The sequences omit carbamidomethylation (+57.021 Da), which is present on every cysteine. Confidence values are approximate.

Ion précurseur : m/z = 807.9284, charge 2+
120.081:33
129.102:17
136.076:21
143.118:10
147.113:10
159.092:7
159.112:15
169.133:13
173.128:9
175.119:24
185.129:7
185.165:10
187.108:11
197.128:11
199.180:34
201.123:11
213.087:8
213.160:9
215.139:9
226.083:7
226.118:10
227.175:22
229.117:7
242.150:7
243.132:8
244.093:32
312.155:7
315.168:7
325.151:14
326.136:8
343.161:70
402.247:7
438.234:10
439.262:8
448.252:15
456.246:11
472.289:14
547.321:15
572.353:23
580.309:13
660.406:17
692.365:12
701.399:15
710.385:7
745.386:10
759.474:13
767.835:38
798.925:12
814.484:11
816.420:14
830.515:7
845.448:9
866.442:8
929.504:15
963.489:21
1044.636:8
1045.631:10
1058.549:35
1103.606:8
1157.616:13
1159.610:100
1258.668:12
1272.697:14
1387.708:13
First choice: QDVLPVFASADSPLR, 99%
PTMs: none
Elemental formula: C72H115N19O23
Calculated mass: 1613.8413 Da
Mass error: +0.6 ppm
Backbone bonds with an ion: 8 of 14
Observed mass: 1613.842 Da
Order taken from the database: Q1-D2, P5-V6, S9-D11, S12-L14
Peak assignments:
120.081:33 = imm(F)
129.102:17 = none
136.076:21 = none
143.118:10 = none
147.113:10 = none
159.092:7 = none
159.112:15 = none
169.133:13 = PV-CO internal
173.128:9 = none
175.119:24 = y(1)
185.129:7 = none
185.165:10 = VL-CO internal
187.108:11 = none
197.128:11 = PV internal
199.180:34 = none
201.123:11 = none
213.087:8 = none
213.160:9 = VL internal
215.139:9 = none
226.083:7 = b(2)-H2O
226.118:10 = none
227.175:22 = none
229.117:7 = none
242.150:7 = none
243.132:8 = none
244.093:32 = b(2)
312.155:7 = none
315.168:7 = a(3)
325.151:14 = b(3)-H2O
326.136:8 = b(3)-NH3
343.161:70 = b(3)
402.247:7 = none
438.234:10 = b(4)-H2O
439.262:8 = none
448.252:15 = none
456.246:11 = b(4)
472.289:14 = y(4)
547.321:15 = none
572.353:23 = none
580.309:13 = y(11)^2+
660.406:17 = none
692.365:12 = none
701.399:15 = none
710.385:7 = none
745.386:10 = y(7)
759.474:13 = none
767.835:38 = none
798.925:12 = p-H2O^2+
814.484:11 = none
816.420:14 = y(8)
830.515:7 = none
845.448:9 = none
866.442:8 = none
929.504:15 = none
963.489:21 = y(9)
1044.636:8 = none
1045.631:10 = none
1058.549:35 = none
1103.606:8 = none
1157.616:13 = none
1159.610:100 = y(11)
1258.668:12 = none
1272.697:14 = y(12)
1387.708:13 = none

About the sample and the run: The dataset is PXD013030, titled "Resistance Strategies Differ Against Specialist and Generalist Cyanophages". Sample conditions: organism: Synechococcus; treatment: cyanophage infection. The protein sample was treated with trypsin for digestion. Mass spectrometer Q Exactive, fragmentation HCD.